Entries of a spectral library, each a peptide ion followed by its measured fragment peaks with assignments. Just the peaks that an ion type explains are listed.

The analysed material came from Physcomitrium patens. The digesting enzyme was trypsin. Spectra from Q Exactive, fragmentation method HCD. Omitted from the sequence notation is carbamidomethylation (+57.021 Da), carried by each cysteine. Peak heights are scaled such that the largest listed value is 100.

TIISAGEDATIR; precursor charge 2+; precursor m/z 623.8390
173.129 6 int. IS-CO
175.119 14 y(1)
187.144 100 a(2)
201.123 8 int. IS
215.139 48 b(2)
460.287 6 y(4)
761.385 30 y(7)
832.414 20 y(8)
919.448 55 y(9)
1032.538 41 y(10)
Confidence: firm, 99%

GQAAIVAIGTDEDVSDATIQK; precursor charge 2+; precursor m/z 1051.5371
256.164 28 int. AAI
257.124 53 b(3)
275.170 22 y(2)
311.132 21 b(4)-NH3
328.162 84 b(4)
355.232 39 int. AAIV
424.216 25 b(5)-NH3
441.243 62 b(5)
489.303 28 y(4)
540.309 21 b(6)
560.343 32 y(5)
611.348 51 b(7)
762.404 22 y(7)
1321.610 41 y(12)
1378.637 100 y(13)
1491.699 38 y(14)
1562.728 53 y(15)
1661.807 37 y(16)
Confidence: firm, 99%